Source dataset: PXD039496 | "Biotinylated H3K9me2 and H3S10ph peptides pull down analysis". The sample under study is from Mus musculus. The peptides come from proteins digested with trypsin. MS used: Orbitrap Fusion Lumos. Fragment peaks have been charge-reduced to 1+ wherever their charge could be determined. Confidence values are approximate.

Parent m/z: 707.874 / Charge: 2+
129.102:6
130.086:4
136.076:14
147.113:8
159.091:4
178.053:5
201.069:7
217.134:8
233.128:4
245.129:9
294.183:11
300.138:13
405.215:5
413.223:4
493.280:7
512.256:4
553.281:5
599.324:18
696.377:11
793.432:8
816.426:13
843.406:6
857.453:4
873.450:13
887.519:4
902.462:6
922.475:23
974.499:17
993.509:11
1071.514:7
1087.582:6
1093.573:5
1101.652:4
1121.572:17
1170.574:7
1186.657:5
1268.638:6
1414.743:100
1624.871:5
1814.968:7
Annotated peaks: none
Match: none found